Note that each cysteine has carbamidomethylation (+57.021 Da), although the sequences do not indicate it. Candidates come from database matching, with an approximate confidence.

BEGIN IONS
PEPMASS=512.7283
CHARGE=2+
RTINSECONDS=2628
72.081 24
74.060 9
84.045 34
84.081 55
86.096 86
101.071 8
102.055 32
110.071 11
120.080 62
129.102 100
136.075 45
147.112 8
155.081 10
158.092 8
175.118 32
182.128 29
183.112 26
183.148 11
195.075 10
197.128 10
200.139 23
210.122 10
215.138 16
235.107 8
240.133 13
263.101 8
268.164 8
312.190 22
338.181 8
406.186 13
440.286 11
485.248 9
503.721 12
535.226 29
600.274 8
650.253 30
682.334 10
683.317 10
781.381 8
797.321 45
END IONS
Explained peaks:
175.118 → y_1 +R
406.186 → y_3 +AC
535.226 → y_4 +E
650.253 → y_5 +D
797.321 → y_6 +F
158.092 → y_1-NH3
210.122 → b_2-H2O
101.071 → a_1
200.139 → a_2
503.721 → parent-H2O^2
72.081 → imm. V
84.045 → imm. E-H2O
102.055 → imm. E
120.080 → imm. F
Suggested sequence: QVFDEACR (very high, 99%)
Modified residues: only the fixed ones | Theoretical neutral mass: 1023.4444 Da | Explained intensity: 40% | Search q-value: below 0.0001 | Source protein: RAC1 (MEDL_37104, A0A8S3T4B4) | Organism: Mytilus edulis | Precursor neutral mass: 1023.442 Da | Stretches of unproven order: Q1-V2, A6-C7

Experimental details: Sample organism: Mytilus edulis. The sample: material: digestive gland mitochondria; extract: phosphoprotein enrichment; treatment: normoxic control. Digestion: trypsin. Source instrument: Q Exactive.